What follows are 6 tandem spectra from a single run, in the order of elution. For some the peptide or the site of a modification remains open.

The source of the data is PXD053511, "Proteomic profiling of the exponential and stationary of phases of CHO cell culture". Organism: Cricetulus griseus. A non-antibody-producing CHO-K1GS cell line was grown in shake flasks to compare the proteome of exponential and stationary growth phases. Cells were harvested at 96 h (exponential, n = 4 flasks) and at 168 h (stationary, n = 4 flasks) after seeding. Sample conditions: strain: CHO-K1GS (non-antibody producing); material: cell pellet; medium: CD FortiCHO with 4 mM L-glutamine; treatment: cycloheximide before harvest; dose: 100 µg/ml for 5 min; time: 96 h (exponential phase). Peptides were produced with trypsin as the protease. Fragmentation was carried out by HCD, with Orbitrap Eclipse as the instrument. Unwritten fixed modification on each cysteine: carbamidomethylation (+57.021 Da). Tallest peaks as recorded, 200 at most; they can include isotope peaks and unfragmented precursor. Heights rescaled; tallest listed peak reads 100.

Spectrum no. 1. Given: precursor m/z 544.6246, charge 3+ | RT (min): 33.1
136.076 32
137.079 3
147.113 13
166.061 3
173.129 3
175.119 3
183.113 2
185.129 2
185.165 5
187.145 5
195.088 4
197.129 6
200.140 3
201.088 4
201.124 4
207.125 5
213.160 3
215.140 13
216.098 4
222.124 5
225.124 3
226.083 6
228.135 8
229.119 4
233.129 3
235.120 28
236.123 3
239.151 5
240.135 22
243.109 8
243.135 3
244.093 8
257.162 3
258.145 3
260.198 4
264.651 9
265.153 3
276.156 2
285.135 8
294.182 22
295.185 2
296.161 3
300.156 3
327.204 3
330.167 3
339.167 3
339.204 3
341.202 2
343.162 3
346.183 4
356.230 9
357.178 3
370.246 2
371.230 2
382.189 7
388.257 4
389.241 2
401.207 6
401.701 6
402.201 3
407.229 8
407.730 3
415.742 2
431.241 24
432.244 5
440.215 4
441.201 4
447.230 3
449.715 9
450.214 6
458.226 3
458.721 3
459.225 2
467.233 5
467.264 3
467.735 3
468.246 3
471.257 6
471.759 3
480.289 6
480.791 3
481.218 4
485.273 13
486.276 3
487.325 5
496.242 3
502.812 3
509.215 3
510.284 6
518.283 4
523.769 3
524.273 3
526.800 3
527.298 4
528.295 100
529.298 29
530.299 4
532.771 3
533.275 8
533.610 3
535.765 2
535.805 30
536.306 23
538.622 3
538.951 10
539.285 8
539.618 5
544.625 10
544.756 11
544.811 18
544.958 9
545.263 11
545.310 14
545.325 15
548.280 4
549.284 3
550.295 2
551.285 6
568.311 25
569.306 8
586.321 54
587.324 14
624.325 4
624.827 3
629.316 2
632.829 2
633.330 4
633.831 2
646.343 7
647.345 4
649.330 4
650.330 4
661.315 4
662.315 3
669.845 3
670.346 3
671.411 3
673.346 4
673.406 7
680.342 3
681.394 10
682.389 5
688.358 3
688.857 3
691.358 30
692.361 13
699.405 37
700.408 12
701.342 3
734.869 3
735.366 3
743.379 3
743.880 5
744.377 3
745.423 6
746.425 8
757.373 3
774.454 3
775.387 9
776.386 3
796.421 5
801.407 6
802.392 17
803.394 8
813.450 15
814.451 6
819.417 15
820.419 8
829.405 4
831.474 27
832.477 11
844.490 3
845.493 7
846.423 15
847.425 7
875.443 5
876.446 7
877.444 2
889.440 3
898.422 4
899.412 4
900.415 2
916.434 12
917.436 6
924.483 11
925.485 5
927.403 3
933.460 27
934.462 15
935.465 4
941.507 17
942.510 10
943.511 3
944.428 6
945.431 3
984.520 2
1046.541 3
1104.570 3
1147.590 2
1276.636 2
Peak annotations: 147.11 is y1+ +K, 294.18 is y2+ +F, 431.24 is y3+ +H, 528.30 is y4+ +P, 264.65 is y4++, 691.36 is y5+ +Y, 346.18 is y5++, 819.42 is y6+ +Q, 933.46 is y7+ +N, 467.23 is y7++, 1046.54 is y8+ +L, 1147.59 is y9+ +T, 1276.64 is y10+ +E, 688.36 is y11++ +V, 257.16 is b2+ +KQ, 356.23 is b3+ +V, 485.27 is b4+ +E, 586.32 is b5+ +T, 699.41 is b6+ +L, 813.45 is b7+ +N, 407.23 is b7++, 941.51 is b8+ +Q, 471.26 is b8++, 1104.57 is b9+ +Y, 669.85 is b11++ +PH, 743.38 is b12++ +F, 510.28 is y4-H2O+, 802.39 is y6-NH3+, 401.70 is y6-NH3++, 916.43 is y7-NH3+, 458.72 is y7-NH3++, 239.15 is b2-H2O+, 240.14 is b2-NH3+, 339.20 is b3-NH3+, 467.26 is b4-H2O+, 468.25 is b4-NH3+, 568.31 is b5-H2O+, 681.39 is b6-H2O+, 341.20 is b6-H2O++, 796.42 is b7-NH3+, 924.48 is b8-NH3+, 734.87 is b12-NH3++, 671.41 is a6+, 538.62 is precursor-H2O+++, 538.95 is precursor-NH3+++, 544.63 is precursor+++, 187.15 is int(TL-CO), 197.13 is int(TL-H2O), 200.14 is int(QV-CO), 201.12 is int(VE-CO), 207.13 is int(PH-CO), 215.14 is int(TL), 228.14 is int(QV), 229.12 is int(VE), 235.12 is int(PH), 243.11 is int(NQ), 285.14 is int(HF), 330.17 is int(VET), 339.17 is int(QVE-H2O), 357.18 is int(QVE), 382.19 is int(PHF), 458.23 is int(QVET), 136.08 is imm(Y), 137.08 is imm(Y) isotope, 236.12 is int(PH) isotope, 265.15 is y4++ isotope, 295.19 is y2+ isotope, 402.20 is y6-NH3++ isotope, 407.73 is b7++ isotope, 432.24 is y3+ isotope, 459.23 is y7-NH3++ isotope, 467.74 is y7++ isotope, 471.76 is b8++ isotope, 486.28 is b4+ isotope, 529.30 is y4+ isotope, 530.30 is y4+ 2nd isotope, 539.29 is precursor-NH3+++ isotope, 539.62 is precursor-NH3+++ 2nd isotope, 544.96 is precursor+++ isotope, 587.32 is b5+ isotope, 670.35 is b11++ isotope, 688.86 is y11++ isotope, 692.36 is y5+ isotope, 700.41 is b6+ isotope, 735.37 is b12-NH3++ isotope, 743.88 is b12++ isotope, 744.38 is b12++ 2nd isotope, 803.39 is y6-NH3+ isotope, 814.45 is b7+ isotope, 820.42 is y6+ isotope, 917.44 is y7-NH3+ isotope, 925.49 is b8-NH3+ isotope, 934.46 is y7+ isotope, 935.47 is y7+ 2nd isotope
Rank 1: KQVETLNQYPHFK
Assignment confidence: 99%
Could also be: none close
PTMs: none | Share of listed intensity explained: 62% | Bonds covered: 11 of 12 | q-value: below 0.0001
Looks chimeric with: EKGTWVQLK (2+, m/z 544.81): 258.15 is b2+, 260.20 is y2+, 388.26 is y3+, 487.33 is y4+, 673.41 is y5+, 774.45 is y6+, 831.47 is y7+, 942.51 is b8+

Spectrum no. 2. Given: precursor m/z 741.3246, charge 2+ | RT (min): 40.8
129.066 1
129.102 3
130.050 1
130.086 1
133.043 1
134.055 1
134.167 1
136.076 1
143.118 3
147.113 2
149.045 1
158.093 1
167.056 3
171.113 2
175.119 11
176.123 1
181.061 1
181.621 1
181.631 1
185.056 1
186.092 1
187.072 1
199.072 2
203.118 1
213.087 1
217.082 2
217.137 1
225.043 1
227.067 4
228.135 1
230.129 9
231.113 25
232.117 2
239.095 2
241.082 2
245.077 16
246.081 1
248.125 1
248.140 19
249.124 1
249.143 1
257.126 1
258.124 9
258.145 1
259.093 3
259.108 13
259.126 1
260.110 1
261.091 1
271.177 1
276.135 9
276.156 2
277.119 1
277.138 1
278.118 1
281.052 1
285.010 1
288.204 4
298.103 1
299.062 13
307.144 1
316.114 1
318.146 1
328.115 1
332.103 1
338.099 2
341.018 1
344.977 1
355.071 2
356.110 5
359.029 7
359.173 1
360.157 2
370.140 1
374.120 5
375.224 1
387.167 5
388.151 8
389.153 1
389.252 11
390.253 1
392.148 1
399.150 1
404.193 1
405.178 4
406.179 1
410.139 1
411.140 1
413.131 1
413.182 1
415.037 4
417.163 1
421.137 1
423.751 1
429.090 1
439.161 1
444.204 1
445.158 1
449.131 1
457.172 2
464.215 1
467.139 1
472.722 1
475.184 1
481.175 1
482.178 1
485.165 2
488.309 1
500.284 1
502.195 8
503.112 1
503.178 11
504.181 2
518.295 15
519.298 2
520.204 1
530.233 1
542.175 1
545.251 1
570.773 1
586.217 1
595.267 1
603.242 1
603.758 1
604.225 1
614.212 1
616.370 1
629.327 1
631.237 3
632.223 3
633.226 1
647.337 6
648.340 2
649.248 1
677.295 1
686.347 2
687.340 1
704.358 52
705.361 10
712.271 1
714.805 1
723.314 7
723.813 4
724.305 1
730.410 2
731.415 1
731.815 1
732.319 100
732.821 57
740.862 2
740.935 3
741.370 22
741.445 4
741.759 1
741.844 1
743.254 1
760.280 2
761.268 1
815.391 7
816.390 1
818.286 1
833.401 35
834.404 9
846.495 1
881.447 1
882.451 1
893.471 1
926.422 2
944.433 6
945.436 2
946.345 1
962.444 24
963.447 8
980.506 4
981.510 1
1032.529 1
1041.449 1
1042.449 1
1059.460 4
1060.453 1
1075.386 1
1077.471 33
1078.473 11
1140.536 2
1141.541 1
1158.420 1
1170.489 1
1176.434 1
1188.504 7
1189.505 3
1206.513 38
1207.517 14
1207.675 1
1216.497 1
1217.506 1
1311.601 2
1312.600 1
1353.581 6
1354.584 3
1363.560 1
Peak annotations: 175.12 is y1+ +R, 288.20 is y2+ +L, 389.25 is y3+ +T, 518.30 is y4+ +E, 647.34 is y5+ +E, 704.36 is y6+ +G, 833.40 is y7+ +E, 962.44 is y8+ +E, 1077.47 is y9+ +D, 1206.51 is y10+ +E, 603.76 is y10++, 1353.58 is y11+ +F, 677.30 is y11++, 276.14 is b2+ +QF, 405.18 is b3+ +E, 520.20 is b4+ +D, 649.25 is b5+ +E, 158.09 is y1-NH3+, 271.18 is y2-NH3+, 500.28 is y4-H2O+, 629.33 is y5-H2O+, 686.35 is y6-H2O+, 815.39 is y7-H2O+, 944.43 is y8-H2O+, 472.72 is y8-H2O++, 1059.46 is y9-H2O+, 530.23 is y9-H2O++, 1188.50 is y10-H2O+, 258.12 is b2-H2O+, 259.11 is b2-NH3+, 387.17 is b3-H2O+, 388.15 is b3-NH3+, 502.20 is b4-H2O+, 503.18 is b4-NH3+, 631.24 is b5-H2O+, 632.22 is b5-NH3+, 760.28 is b6-H2O+, 761.27 is b6-NH3+, 818.29 is b7-NH3+, 946.35 is b8-H2O+, 1075.39 is b9-H2O+, 1176.43 is b10-H2O+, 248.14 is a2+, 732.32 is precursor-H2O++, 187.07 is int(EG), 217.08 is int(ED-CO), 227.07 is int(ED-H2O), 241.08 is int(EE-H2O), 245.08 is int(ED), 249.12 is int(FE-CO), 259.09 is int(EE), 277.12 is int(FE), 298.10 is int(EEG-H2O), 316.11 is int(EEG), 356.11 is int(EDE-H2O), 374.12 is int(EDE), 392.15 is int(FED), 417.16 is int(GEET), 445.16 is int(EEGE), 176.12 is y1+ isotope, 246.08 is int(ED) isotope, 249.14 is a2+ isotope, 260.11 is b2-NH3+ isotope, 277.14 is b2+ isotope, 389.15 is b3-NH3+ isotope, 390.25 is y3+ isotope, 406.18 is b3+ isotope, 504.18 is b4-NH3+ isotope, 519.30 is y4+ isotope, 633.23 is b5-NH3+ isotope, 648.34 is y5+ isotope, 705.36 is y6+ isotope, 732.82 is precursor-H2O++ isotope, 816.39 is y7-H2O+ isotope, 834.40 is y7+ isotope, 945.44 is y8-H2O+ isotope, 963.45 is y8+ isotope, 1078.47 is y9+ isotope, 1189.51 is y10-H2O+ isotope, 1207.52 is y10+ isotope, 1354.58 is y11+ isotope
Rank 1: QFEDEEGEETLR
Assignment confidence: 99%
Could also be: none close
PTMs: none | Share of listed intensity explained: 75% | Bonds covered: 11 of 11 | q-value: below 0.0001

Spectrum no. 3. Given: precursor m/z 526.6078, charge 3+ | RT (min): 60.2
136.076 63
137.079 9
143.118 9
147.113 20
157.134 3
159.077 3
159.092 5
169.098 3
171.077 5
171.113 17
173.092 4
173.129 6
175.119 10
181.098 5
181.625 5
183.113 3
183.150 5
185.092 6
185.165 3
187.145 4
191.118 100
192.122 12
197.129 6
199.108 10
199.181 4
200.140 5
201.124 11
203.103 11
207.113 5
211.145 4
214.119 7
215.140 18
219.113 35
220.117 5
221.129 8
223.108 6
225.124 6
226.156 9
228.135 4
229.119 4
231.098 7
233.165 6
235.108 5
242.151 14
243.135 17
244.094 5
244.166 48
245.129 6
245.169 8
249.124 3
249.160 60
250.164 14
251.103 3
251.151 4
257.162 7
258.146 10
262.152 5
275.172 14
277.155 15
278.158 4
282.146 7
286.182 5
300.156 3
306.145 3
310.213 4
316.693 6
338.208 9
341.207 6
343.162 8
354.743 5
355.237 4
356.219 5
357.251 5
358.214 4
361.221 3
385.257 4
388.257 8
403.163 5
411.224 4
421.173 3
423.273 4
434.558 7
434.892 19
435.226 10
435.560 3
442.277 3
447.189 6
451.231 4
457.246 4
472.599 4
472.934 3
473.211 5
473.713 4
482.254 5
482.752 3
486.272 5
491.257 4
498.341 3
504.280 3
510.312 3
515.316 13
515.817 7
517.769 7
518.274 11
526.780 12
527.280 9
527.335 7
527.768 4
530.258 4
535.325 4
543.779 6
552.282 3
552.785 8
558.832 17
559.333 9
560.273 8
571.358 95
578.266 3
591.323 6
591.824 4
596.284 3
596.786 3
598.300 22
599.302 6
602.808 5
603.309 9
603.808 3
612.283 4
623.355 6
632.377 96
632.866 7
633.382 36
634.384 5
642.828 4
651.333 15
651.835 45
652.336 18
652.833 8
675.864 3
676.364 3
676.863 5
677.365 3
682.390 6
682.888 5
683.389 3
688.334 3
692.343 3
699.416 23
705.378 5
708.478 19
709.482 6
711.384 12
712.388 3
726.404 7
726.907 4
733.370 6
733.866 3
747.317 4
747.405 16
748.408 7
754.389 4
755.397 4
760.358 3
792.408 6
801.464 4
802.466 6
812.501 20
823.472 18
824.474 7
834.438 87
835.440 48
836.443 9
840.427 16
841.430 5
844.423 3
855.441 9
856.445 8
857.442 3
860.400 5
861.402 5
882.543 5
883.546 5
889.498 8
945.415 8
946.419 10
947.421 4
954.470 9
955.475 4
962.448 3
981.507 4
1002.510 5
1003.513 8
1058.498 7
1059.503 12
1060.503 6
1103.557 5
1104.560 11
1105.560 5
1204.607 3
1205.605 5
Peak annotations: 147.11 is y1+ +K, 244.17 is y2+ +P, 357.25 is y3+ +I, 623.36 is y5+ +EH, 754.39 is y6+ +M, 855.44 is y7+ +T, 1002.51 is y8+ +F, 1103.56 is y9+ +T, 552.28 is y9++, 1204.61 is y10+ +T, 602.81 is y10++, 651.33 is y11++ +P, 434.56 is y11+++, 277.16 is b2+ +IY, 226.16 is y2-H2O+, 457.25 is b4-H2O+, 249.16 is a2+, 136.08 is imm(Y), 137.08 is imm(Y) isotope, 245.17 is y2+ isotope, 250.16 is a2+ isotope, 278.16 is b2+ isotope, 755.40 is y6+ isotope, 856.45 is y7+ isotope, 857.44 is y7+ 2nd isotope
Rank 1: IYPTTFTMEHIPK
Assignment confidence: 99%
Could also be: none close
PTMs: none | Share of listed intensity explained: 17% | Bonds covered: 10 of 12 | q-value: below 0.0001

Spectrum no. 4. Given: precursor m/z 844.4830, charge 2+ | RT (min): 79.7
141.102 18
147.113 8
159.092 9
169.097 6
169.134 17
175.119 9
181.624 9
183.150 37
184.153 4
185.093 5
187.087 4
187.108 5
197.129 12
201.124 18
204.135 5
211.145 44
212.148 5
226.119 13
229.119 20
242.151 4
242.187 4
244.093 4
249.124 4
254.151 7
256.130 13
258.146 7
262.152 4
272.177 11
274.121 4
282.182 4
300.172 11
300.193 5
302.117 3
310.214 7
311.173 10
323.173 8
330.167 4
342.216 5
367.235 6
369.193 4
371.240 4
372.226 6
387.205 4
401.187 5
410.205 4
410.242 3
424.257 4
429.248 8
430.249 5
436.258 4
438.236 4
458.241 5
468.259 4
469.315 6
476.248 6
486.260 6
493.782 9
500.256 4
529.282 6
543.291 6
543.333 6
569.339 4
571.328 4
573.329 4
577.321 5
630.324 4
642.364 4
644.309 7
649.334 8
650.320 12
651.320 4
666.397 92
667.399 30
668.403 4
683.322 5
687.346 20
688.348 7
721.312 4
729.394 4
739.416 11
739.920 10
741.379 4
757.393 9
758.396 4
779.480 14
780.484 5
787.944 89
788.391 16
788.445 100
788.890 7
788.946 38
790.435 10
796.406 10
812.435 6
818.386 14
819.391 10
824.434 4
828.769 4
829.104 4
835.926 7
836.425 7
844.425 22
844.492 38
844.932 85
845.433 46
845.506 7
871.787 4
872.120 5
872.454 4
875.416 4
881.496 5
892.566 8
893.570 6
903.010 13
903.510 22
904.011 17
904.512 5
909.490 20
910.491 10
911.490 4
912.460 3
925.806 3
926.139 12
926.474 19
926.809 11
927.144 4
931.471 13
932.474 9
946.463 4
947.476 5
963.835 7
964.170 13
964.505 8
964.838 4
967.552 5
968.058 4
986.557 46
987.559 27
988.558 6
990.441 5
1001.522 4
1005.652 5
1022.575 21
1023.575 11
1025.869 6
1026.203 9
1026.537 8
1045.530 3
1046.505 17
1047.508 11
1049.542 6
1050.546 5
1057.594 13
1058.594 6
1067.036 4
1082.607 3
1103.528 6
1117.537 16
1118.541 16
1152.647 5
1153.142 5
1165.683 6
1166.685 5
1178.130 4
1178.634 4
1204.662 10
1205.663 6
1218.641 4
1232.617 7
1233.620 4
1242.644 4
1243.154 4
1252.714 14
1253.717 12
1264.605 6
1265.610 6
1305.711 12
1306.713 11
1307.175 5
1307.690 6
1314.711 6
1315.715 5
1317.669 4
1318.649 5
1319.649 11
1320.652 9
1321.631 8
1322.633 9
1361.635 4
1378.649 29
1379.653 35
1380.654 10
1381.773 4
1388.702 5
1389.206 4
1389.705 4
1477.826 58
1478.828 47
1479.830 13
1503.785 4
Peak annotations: 175.12 is y1+ +R, 371.24 is y3+ +PV, 569.34 is y5+ +PT, 666.40 is y6+ +P, 779.48 is y7+ +L, 892.57 is y8+ +L, 1005.65 is y9+ +L, 1165.68 is y10+ +C, 1252.71 is y11+ +S, 1477.83 is y13+ +PQ, 739.42 is y13++, 787.94 is y14++ +P, 211.15 is b2+ +LP, 436.26 is b4+ +PQ, 683.32 is b6+ +SC, 796.41 is b7+ +L, 909.49 is b8+ +L, 1022.58 is b9+ +L, 183.15 is a2+, 881.50 is a8+, 844.49 is precursor++, 323.17 is int(PPQ), 387.21 is int(CLL), 410.21 is int(PPQS), 184.15 is a2+ isotope, 212.15 is b2+ isotope, 667.40 is y6+ isotope, 668.40 is y6+ 2nd isotope, 739.92 is y13++ isotope, 780.48 is y7+ isotope, 788.45 is y14++ isotope, 788.95 is y14++ 2nd isotope, 893.57 is y8+ isotope, 910.49 is b8+ isotope, 911.49 is b8+ 2nd isotope, 1023.58 is b9+ isotope, 1166.69 is y10+ isotope, 1253.72 is y11+ isotope, 1478.83 is y13+ isotope, 1479.83 is y13+ 2nd isotope
Rank 1: LPPQSCLLLPPTPVR
Assignment confidence: 99%
Could also be: none close
PTMs: only the fixed ones | Share of listed intensity explained: 37% | Bonds covered: 11 of 14 | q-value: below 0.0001
Looks chimeric with: SPAISWVNNLEVDSR (2+, m/z 843.93): 185.09 is b2+, 256.13 is b3+, 262.15 is y2+, 476.25 is y4+, 946.46 is y8+, 1045.53 is y9+, 1318.65 is y11+

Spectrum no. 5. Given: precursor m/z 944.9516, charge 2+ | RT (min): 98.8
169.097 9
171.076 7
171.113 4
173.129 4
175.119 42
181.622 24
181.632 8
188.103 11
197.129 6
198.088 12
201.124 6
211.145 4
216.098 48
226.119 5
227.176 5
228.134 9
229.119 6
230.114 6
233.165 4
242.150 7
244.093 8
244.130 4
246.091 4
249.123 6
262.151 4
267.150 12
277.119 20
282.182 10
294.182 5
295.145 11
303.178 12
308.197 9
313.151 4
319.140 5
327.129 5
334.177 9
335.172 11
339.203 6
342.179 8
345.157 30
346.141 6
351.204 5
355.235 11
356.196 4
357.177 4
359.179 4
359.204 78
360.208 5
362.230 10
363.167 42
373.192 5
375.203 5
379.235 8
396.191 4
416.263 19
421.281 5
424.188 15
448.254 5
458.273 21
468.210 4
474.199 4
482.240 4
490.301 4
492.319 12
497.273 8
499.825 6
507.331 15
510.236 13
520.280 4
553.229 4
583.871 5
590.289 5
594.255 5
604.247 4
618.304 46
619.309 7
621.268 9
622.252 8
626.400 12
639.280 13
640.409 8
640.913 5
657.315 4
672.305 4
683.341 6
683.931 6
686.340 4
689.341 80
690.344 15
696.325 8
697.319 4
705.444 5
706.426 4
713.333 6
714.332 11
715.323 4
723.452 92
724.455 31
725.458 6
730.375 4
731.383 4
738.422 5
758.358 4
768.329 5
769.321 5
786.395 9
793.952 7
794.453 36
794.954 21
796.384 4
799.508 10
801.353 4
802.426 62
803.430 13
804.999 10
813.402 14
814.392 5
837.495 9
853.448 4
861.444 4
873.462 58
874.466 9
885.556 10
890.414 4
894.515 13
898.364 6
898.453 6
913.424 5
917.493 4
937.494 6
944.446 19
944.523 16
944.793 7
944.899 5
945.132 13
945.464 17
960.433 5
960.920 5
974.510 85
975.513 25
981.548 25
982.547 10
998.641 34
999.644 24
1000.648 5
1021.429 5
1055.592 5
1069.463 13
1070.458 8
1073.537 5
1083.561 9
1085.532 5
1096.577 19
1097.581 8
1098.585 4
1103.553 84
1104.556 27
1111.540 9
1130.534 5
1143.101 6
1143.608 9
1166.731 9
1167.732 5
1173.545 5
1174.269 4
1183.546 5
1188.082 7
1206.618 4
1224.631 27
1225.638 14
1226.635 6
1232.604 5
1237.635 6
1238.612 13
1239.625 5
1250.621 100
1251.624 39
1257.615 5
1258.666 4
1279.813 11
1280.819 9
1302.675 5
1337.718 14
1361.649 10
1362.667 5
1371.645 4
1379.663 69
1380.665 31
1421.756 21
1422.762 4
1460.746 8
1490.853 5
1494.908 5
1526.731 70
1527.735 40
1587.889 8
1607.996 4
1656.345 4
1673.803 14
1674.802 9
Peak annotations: 175.12 is y1+ +R, 262.15 is y2+ +S, 359.20 is y3+ +P, 458.27 is y4+ +V, 618.30 is y5+ +C, 689.34 is y6+ +A, 802.43 is y7+ +L, 873.46 is y8+ +A, 974.51 is y9+ +T, 1103.55 is y10+ +E, 1250.62 is y11+ +F, 1379.66 is y12+ +E, 1526.73 is y13+ +F, 1673.80 is y14+ +F, 216.10 is b2+ +NT, 363.17 is b3+ +F, 510.24 is b4+ +F, 639.28 is b5+ +E, 342.18 is y3-NH3+, 1232.60 is y11-H2O+, 1361.65 is y12-H2O+, 198.09 is b2-H2O+, 345.16 is b3-H2O+, 346.14 is b3-NH3+, 621.27 is b5-H2O+, 622.25 is b5-NH3+, 768.33 is b6-H2O+, 769.32 is b6-NH3+, 898.36 is b7-NH3+, 1069.46 is b9-H2O+, 188.10 is a2+, 335.17 is a3+, 482.24 is a4+, 197.13 is int(VP), 249.12 is int(TF), 267.15 is int(FF-CO), 277.12 is int(FE), 295.15 is int(FF), 396.19 is int(TFF), 424.19 is int(FFE), 553.23 is int(FEFE), 360.21 is y3+ isotope, 619.31 is y5+ isotope, 690.34 is y6+ isotope, 803.43 is y7+ isotope, 874.47 is y8+ isotope, 975.51 is y9+ isotope, 1070.46 is b9-H2O+ isotope, 1104.56 is y10+ isotope, 1251.62 is y11+ isotope, 1380.67 is y12+ isotope, 1527.74 is y13+ isotope, 1674.80 is y14+ isotope
Rank 1: NTFFEFETALACVPSR
Assignment confidence: 99%
Could also be: none close
PTMs: only the fixed ones | Share of listed intensity explained: 52% | Bonds covered: 14 of 15 | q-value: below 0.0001

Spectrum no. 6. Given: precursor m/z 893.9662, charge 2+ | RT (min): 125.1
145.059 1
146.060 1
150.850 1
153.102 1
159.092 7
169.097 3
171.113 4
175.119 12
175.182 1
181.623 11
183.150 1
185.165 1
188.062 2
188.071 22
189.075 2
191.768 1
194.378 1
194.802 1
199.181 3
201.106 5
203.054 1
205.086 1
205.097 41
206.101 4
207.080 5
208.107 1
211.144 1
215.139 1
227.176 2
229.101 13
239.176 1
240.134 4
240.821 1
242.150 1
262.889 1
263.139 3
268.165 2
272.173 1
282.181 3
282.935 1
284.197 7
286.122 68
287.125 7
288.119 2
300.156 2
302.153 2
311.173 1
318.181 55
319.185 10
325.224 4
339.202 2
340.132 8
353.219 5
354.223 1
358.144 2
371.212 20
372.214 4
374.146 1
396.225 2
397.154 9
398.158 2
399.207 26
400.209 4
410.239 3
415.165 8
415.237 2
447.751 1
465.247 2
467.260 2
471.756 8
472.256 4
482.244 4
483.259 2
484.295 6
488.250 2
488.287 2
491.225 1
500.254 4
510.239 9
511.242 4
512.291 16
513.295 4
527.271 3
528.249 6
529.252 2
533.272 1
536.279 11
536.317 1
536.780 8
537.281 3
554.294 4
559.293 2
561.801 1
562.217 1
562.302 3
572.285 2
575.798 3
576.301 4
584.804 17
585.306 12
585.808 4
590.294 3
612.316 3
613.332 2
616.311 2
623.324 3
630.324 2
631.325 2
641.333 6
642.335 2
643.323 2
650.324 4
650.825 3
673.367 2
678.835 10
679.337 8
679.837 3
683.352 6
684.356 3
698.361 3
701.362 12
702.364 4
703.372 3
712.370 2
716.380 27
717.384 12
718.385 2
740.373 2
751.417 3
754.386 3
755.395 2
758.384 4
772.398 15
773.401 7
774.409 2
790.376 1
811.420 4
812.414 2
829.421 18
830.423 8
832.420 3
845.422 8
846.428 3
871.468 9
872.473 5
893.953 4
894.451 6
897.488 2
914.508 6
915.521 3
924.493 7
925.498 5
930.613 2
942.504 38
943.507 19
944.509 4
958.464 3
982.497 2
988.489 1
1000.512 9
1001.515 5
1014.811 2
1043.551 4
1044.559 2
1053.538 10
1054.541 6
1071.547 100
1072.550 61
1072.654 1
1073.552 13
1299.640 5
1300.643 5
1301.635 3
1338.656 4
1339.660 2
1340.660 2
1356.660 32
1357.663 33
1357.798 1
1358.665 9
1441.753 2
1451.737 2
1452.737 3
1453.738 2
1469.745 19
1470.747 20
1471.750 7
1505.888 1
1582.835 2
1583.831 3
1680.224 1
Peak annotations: 175.12 is y1+ +R, 215.14 is b2+ +LT, 758.38 is b7+, 829.42 is b8+ +A, 942.50 is b9+ +L, 740.37 is b7-H2O+, 811.42 is b8-H2O+, 924.49 is b9-H2O+, 914.51 is a9+, 893.95 is precursor++, 159.09 is imm(W), 830.42 is b8+ isotope, 894.45 is precursor++ isotope, 925.50 is b9-H2O+ isotope, 943.51 is b9+ isotope, 944.51 is b9+ 2nd isotope
Rank 1: LTEVIDSALMPQWQR
Assignment confidence: 45%
Could also be: none close